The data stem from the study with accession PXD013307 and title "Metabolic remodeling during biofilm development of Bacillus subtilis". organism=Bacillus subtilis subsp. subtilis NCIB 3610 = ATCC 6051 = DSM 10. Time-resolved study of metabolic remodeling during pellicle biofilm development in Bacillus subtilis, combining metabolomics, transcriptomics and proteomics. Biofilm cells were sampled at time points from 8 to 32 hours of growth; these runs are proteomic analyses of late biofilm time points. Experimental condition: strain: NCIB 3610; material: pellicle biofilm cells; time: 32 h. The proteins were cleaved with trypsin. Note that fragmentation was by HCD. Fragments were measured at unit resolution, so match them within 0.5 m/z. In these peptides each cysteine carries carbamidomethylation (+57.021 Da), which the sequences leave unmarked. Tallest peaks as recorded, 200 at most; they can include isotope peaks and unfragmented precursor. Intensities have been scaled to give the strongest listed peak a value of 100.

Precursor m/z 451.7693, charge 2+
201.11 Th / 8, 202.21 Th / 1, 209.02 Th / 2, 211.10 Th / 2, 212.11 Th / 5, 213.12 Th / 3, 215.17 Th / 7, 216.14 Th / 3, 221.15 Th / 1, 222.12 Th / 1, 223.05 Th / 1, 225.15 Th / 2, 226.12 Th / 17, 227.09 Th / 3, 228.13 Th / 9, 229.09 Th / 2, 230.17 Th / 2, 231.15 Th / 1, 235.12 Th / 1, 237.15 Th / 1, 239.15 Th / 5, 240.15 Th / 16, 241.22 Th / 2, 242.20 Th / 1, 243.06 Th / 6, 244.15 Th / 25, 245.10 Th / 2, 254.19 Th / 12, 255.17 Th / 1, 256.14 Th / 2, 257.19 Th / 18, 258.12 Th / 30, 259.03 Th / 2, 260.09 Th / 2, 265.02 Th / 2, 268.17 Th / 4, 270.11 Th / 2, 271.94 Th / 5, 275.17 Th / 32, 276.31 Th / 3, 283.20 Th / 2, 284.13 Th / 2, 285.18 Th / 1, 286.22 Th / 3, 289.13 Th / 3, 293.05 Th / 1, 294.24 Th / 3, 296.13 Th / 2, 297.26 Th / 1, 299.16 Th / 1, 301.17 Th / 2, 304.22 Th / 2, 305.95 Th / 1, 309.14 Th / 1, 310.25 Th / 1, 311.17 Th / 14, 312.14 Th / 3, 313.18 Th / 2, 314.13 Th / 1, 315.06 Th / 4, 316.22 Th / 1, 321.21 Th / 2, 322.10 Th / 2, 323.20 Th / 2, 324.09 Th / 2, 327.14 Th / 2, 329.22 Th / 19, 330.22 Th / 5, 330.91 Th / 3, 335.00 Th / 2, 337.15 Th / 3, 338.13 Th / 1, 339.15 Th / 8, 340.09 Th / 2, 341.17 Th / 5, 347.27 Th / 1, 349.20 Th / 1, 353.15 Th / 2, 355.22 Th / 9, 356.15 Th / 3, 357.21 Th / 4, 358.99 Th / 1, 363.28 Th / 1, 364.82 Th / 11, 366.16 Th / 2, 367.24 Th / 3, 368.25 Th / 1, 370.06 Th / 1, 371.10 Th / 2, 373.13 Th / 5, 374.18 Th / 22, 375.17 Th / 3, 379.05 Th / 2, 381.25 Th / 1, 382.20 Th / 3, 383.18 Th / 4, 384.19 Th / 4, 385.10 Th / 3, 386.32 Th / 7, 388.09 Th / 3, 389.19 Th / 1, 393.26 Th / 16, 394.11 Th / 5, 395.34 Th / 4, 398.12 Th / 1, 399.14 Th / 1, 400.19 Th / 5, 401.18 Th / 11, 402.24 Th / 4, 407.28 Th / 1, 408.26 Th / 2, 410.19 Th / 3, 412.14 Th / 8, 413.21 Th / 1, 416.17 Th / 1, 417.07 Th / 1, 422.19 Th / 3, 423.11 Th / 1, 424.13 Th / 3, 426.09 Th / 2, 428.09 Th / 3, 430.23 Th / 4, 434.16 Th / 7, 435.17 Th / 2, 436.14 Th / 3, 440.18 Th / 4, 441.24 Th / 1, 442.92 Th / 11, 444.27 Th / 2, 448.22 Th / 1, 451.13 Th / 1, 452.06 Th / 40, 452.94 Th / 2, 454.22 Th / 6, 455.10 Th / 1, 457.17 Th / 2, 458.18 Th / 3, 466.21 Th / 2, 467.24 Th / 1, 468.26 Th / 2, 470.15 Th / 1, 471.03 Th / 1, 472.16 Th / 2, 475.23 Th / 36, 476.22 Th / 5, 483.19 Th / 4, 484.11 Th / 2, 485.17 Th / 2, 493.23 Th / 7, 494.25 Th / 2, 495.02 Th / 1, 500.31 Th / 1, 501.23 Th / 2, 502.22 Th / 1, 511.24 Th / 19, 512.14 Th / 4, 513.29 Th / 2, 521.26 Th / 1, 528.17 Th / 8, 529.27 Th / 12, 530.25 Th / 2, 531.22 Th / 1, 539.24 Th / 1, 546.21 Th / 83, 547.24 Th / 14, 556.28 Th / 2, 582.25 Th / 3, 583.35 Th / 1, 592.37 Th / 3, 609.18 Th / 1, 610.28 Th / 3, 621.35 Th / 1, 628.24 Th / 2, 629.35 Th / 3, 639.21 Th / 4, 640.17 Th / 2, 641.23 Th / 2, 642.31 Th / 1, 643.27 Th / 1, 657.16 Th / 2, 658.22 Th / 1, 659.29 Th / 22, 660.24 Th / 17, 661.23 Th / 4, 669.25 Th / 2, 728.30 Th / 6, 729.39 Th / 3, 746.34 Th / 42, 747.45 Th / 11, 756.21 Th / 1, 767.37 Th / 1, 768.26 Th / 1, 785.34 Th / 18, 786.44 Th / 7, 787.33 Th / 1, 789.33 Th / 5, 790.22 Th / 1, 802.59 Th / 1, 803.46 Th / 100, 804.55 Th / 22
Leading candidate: VGSLATVQK
Reliability: high, 99%
Mods: none; Matched intensity: 48%; Backbone bonds with an ion: 7 of 8; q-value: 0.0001; Protein: General stress protein 26 (ydaG, P80238); Location: 19-27; Protein's organism: Bacillus subtilis; Stretches of unproven order: Q8-K9
Identified fragments: 226.12 b3-H2O; 244.15 b3; 257.19 y2-H2O; 258.12 y2-NH3; 275.17 y2; 339.15 b4-H2O; 374.18 y3; 375.17 y3 isotope; 410.19 b5-H2O; 442.92 prec-H2O 2+; 475.23 y4; 476.22 y4 isotope; 511.24 b6-H2O; 512.14 b6-H2O isotope; 529.27 b6; 530.25 b6 isotope; 546.21 y5; 547.24 y5 isotope; 610.28 b7-H2O; 628.24 b7; 659.29 y6; 746.34 y7; 747.45 y7 isotope; 803.46 y8; 804.55 y8 isotope